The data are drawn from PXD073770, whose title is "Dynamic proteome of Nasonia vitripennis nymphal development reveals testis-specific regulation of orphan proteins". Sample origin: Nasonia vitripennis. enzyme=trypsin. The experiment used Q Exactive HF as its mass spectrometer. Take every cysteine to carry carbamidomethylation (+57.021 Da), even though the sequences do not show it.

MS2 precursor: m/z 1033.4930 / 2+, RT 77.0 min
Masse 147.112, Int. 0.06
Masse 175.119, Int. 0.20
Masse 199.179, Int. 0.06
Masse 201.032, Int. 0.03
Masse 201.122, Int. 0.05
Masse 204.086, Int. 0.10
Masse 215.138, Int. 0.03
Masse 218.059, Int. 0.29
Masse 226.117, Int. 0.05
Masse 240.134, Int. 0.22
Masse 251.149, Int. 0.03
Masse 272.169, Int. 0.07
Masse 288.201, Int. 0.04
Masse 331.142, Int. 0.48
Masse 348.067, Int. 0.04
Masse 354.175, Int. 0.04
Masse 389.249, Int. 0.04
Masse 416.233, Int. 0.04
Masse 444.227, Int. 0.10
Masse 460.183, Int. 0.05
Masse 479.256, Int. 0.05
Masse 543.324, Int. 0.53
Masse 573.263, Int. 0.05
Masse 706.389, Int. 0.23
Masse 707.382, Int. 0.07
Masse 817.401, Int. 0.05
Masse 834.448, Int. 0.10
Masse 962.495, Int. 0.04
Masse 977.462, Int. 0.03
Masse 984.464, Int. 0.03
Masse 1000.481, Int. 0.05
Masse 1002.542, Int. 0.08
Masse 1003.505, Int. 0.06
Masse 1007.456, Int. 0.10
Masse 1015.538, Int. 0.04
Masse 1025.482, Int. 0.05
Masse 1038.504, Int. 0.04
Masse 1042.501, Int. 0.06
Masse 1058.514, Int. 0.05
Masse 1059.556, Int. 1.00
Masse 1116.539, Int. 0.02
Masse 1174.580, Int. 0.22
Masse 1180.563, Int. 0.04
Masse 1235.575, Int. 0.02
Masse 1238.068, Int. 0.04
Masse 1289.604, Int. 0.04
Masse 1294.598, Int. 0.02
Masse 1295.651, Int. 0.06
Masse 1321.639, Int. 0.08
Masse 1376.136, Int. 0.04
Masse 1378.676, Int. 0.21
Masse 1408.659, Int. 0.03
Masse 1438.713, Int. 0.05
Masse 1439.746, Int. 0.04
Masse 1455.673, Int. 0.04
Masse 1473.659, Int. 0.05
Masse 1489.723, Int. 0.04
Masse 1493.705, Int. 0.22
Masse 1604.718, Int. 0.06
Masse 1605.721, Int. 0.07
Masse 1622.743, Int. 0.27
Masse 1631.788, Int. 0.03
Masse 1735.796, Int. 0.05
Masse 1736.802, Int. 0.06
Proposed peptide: GCLIEN[Deamidated]GFDPQQYPTGLR 0.99
Modifications: deamidation on N6
Formula: C90H136N24O30S
Mass error: +6.8 ppm
Explained intensity: 66%
Cleavages seen: 14 of 17
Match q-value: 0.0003
Protein's organism: Nasonia vitripennis
Neutral mass: 2064.971 Da
Residues whose order the peaks leave open: G1-C2, P14-G16
Assigned peaks: 175.12 y1; 218.06 b2; 226.12 internal-PQ; 288.20 y2; 331.14 b3; 354.18 internal-PQQ; 416.23 a4; 444.23 b4; 543.32 y5; 573.26 b5; 706.39 y6; 834.45 y7; 962.50 y8; 1059.56 y9; 1174.58 y10; 1321.64 y11; 1378.68 y12; 1493.71 y13; 1604.72 y14-H2O; 1605.72 y14-NH3; 1622.74 y14